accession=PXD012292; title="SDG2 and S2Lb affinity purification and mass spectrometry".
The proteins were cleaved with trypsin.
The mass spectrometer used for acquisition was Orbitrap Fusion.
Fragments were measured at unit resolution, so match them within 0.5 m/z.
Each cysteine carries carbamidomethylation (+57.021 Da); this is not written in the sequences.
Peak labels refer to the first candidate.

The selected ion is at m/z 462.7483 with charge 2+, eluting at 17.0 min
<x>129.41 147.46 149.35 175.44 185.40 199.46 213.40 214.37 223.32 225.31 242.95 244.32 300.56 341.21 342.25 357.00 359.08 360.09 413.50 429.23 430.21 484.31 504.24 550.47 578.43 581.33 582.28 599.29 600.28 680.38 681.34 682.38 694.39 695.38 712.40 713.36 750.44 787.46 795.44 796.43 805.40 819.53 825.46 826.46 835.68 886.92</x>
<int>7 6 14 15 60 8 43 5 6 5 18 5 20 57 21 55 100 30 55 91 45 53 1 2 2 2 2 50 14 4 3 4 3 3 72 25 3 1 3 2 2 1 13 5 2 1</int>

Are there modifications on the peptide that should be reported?
No, none to report.

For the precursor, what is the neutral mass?
Using (m/z − 1.00728) × 2, the mass is 923.482 Da.

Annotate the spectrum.
mz,ion
213.40,b2
242.95,y4++
300.56,y5++
357.00,y6++
413.50,y7++
484.31,y4
550.47,a5
578.43,b5
581.33,y5-H2O
599.29,y5
600.28,y5 isotope
694.39,y6-H2O
695.38,y6-NH3
712.40,y6
713.36,y6 isotope
750.44,b7
825.46,y7
826.46,y7 isotope

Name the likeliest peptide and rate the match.
VLIDHGDR (confidence 99%)

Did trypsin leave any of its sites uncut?
None.

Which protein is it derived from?
Beta-amylase 2, chloroplastic (BAM2, O65258), residues 353 to 360; it is shared, with other genes numbering 1.

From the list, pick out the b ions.
b2, b5 and b7.

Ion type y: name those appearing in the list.
y4, y5, y6 and y7.